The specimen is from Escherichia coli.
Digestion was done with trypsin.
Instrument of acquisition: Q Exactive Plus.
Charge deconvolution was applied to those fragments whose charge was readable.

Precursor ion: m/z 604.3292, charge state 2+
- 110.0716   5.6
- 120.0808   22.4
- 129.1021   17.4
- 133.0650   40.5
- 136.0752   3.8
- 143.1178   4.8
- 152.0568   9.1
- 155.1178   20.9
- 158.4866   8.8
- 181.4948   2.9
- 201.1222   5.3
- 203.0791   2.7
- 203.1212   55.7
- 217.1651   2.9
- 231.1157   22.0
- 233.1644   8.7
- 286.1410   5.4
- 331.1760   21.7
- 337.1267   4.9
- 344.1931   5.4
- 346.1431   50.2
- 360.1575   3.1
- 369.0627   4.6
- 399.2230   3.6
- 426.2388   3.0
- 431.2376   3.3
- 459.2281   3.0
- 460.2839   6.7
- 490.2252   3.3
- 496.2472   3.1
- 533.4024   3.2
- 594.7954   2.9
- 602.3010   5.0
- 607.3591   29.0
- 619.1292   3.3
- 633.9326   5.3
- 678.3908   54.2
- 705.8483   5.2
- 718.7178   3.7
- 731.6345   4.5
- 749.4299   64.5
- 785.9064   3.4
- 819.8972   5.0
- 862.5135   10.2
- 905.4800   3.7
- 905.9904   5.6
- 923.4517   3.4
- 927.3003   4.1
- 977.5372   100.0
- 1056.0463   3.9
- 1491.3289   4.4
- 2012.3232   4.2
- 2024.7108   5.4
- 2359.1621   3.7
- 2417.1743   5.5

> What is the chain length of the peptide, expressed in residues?
11 amino acid residues.

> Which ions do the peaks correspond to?
120.0808 = immonium F | 203.1212 = a2 | 231.1157 = b2 | 346.1431 = b3 | 360.1575 = int MDL | 459.2281 = b4 | 460.2839 = y4 | 607.3591 = y5 | 678.3908 = y6 | 749.4299 = y7 | 862.5135 = y8 | 977.5372 = y9

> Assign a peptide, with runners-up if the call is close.
- VMDLAAFTLAR, near certain

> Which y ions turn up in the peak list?
y4, y5, y6, y7, y8 and y9.

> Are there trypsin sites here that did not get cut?
No, none.